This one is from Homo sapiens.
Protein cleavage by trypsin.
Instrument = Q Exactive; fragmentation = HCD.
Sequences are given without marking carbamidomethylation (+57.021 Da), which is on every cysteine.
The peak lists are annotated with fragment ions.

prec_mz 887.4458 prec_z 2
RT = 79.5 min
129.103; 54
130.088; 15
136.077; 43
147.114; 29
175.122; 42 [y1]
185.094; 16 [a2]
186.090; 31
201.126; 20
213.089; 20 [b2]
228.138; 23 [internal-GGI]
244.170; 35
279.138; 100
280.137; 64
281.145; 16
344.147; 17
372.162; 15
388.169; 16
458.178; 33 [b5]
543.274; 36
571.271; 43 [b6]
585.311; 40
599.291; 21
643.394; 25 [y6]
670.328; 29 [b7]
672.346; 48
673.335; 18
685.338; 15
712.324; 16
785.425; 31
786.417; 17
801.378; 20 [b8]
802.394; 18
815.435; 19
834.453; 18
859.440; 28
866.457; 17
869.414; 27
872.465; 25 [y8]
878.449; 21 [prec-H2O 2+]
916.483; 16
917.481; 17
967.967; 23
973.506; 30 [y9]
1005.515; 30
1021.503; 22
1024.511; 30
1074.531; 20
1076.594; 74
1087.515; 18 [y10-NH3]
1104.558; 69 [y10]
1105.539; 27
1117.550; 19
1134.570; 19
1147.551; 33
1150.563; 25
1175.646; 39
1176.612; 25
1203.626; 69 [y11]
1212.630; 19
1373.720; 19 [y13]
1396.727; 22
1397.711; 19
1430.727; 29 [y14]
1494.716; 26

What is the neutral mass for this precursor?
1772.877 Da, which is the difference m/z − 1.00728 multiplied by 2.

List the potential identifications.
DPMGGIVMTNDGNAILR
Probability correct: 99%
Alternatives: none

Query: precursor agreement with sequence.
That is an error of +12.5 ppm, since the calculated m/z is 887.4347.